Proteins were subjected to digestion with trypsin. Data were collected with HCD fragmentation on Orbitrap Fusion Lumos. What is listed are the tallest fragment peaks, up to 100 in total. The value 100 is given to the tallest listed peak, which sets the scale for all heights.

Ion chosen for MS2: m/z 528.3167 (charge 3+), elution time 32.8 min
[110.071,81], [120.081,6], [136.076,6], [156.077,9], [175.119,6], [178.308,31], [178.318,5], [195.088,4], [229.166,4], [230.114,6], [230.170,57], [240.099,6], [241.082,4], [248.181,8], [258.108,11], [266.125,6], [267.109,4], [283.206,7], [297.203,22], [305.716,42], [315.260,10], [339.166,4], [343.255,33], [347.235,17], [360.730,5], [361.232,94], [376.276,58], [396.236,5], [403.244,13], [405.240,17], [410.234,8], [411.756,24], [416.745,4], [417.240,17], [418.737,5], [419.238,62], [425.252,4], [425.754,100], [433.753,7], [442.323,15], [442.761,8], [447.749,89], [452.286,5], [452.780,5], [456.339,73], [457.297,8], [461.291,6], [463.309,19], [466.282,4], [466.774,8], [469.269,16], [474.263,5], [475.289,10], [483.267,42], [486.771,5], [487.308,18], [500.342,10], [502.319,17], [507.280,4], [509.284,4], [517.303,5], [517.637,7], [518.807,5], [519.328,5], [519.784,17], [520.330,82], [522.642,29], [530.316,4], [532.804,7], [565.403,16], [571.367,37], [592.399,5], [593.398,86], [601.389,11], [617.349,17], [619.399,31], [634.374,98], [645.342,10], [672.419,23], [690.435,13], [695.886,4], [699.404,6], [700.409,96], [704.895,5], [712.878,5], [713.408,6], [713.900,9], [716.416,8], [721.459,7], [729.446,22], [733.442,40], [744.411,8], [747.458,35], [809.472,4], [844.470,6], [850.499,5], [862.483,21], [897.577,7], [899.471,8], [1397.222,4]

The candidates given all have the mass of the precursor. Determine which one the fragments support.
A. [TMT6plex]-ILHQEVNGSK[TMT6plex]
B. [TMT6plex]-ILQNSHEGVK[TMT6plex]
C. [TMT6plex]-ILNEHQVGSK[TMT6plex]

[TMT6plex]-ILHQEVNGSK[TMT6plex], choice A.

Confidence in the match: firm
Ion assignments:
ion	m/z
b5++	425.754
y4	634.374
b4++	361.232
b3	593.398
y3	520.330
immonium H	110.071
b2	456.339
y1	376.276
cleaved tag	230.170
y5	733.442
b1	343.255
p-NH3+++	522.642
b3++	297.203
y6	862.483
y2	463.309
y3-H2O	502.319
b5-NH3++	417.240
y4-NH3	617.349
a3	565.403
internal-QE	258.108
b6++	475.289
a1	315.260
y5-NH3	716.416
b6-NH3++	466.774
b4	721.459
y6-H2O	844.470
internal-HQ	266.125
internal-QE-CO	230.114
internal-QE-H2O	240.099
b5	850.499
y7-H2O++	486.771
b6-H2O++	466.282
b5-H2O++	416.745